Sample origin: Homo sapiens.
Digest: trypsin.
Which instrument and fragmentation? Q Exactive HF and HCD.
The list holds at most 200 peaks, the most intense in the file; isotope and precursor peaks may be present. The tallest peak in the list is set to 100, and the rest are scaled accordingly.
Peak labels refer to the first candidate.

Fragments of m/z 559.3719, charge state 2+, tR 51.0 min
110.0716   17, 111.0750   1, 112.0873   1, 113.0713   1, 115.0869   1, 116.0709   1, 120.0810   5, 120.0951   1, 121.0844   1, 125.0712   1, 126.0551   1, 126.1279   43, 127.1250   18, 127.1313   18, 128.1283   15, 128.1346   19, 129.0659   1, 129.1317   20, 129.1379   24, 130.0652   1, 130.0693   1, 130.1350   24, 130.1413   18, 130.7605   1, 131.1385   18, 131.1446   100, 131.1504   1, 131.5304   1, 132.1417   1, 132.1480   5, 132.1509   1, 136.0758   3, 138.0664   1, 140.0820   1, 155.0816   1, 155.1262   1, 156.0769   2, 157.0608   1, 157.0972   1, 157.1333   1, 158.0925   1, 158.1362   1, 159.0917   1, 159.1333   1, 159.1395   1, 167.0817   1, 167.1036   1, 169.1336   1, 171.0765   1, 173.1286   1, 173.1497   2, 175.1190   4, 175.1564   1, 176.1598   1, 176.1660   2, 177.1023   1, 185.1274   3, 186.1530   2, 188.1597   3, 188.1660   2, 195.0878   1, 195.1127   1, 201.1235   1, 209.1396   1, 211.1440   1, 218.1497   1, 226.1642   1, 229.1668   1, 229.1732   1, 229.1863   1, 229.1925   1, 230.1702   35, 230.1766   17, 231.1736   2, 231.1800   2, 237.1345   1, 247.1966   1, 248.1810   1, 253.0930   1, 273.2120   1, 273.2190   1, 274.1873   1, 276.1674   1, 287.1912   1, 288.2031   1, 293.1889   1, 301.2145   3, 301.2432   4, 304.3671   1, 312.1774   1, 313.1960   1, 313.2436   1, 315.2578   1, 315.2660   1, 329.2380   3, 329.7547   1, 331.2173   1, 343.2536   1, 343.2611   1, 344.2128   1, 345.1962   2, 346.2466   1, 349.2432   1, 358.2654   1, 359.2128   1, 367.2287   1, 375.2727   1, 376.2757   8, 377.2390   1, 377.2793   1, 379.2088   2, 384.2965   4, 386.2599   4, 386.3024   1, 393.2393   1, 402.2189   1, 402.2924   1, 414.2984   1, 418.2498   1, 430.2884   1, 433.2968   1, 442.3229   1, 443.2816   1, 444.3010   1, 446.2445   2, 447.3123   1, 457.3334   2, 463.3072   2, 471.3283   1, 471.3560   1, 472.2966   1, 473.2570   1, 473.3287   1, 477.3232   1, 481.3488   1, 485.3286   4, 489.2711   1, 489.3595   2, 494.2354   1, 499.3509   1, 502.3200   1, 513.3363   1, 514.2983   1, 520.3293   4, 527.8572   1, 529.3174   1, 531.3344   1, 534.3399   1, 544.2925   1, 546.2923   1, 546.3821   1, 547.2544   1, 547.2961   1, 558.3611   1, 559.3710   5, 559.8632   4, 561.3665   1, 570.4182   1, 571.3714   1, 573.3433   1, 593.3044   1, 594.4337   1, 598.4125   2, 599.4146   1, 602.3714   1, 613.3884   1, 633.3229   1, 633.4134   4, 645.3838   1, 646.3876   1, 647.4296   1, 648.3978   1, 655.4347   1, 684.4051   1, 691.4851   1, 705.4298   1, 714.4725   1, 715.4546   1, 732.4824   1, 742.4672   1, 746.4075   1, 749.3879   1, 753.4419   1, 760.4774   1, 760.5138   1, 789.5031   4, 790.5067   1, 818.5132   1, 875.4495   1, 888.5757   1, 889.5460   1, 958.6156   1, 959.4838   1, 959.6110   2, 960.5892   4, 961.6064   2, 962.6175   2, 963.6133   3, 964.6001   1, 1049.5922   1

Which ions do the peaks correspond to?
376.28 = y1 +K[TMT6plex]; 463.31 = y2 +S; 520.33 = y3 +G; 633.41 = y4 +L; 732.48 = y5 +V; 789.50 = y6 +G; 329.24 = b1 +[TMT6plex]-V; 386.26 = b2 +G; 485.33 = b3 +V; 598.41 = b4 +L; 655.43 = b5 +G; 742.47 = b6 +S; 502.32 = y3-H2O; 714.47 = y5-H2O; 715.45 = y5-NH3; 301.24 = a1; 358.27 = a2; 457.33 = a3; 570.42 = a4; 559.37 = parent(2+); 230.17 = tag ion; 126.13 = reporter; 127.13 = reporter; 127.13 = reporter; 128.13 = reporter; 128.13 = reporter; 129.13 = reporter; 129.14 = reporter; 130.14 = reporter; 130.14 = reporter; 131.14 = reporter; 131.14 = reporter; 131.15 = reporter; 231.17 = tag ion 13C; 377.28 = y1 13C; 599.41 = b4 13C; 790.51 = y6 13C

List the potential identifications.
[TMT6plex]-VGVLGSK[TMT6plex]
ID confidence: very high
Close rivals: none

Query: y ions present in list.
y1, y2, y3, y4, y5 and y6.

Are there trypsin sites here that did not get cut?
Zero.

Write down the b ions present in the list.
b1, b2, b3, b4, b5 and b6.

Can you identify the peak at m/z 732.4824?
The signal at m/z 732.4824 is annotated y5: the last 5 residues (VLGSK), charge 1+.